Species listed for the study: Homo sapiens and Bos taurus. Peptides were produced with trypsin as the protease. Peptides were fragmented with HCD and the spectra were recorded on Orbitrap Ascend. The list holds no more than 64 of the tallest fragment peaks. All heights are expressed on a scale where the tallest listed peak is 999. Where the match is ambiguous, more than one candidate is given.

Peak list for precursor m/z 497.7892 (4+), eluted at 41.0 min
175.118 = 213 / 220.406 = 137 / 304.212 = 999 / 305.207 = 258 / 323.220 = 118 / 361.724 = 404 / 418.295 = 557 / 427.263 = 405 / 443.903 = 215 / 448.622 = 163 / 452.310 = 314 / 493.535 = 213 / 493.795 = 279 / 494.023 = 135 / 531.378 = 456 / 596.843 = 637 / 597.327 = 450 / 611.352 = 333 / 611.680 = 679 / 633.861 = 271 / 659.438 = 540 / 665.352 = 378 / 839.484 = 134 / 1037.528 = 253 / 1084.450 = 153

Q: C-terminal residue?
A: R, arginine.

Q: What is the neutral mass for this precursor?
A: Neutral mass = 4 × (m/z − 1.00728) = 1987.128 Da.

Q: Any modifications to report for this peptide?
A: The answer is yes: a TMTpro tag on the N-terminus and a TMTpro tag on K11.

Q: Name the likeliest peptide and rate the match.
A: [TMTpro]-LLQHGINADDK[TMTpro]R
Chance of being right: 0.99

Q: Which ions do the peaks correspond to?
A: 175.118 [y_1], 304.212 [y_2++], 361.724 [y_3++], 418.295 [b_1], 427.263 [b_5++], 443.903 [y_9+++], 493.535 [prec-NH3++++], 531.378 [b_2], 633.861 [b_9++], 659.438 [b_3], 665.352 [y_9++]